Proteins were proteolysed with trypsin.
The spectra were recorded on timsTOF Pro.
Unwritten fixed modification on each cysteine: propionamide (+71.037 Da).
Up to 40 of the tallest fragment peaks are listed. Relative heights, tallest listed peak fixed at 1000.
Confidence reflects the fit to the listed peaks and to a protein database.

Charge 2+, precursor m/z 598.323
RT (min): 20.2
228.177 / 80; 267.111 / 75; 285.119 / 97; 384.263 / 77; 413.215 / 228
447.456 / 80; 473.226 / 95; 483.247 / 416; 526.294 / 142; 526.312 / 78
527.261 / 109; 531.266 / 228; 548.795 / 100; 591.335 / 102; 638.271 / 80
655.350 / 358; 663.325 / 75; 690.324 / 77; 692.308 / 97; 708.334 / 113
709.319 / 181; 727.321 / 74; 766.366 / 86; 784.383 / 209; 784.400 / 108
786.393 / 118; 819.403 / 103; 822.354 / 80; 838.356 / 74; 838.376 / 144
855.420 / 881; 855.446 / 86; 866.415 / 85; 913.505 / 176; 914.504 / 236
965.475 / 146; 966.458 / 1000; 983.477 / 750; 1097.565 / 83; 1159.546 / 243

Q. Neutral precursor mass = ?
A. Applying (m/z − 1.00728) × 2 yields 1194.631 Da.

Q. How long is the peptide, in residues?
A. Peptide length = 10 residues.

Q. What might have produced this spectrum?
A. VLQAEELHEK
Confidence: confident, 99%
Alternatives: none in contention

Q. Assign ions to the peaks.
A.
y3: 413.22
y4: 526.29
y5: 655.35
y6-18: 766.37
y6: 784.38
y7: 855.42
y8-18: 965.48
y8-17: 966.46
y8: 983.48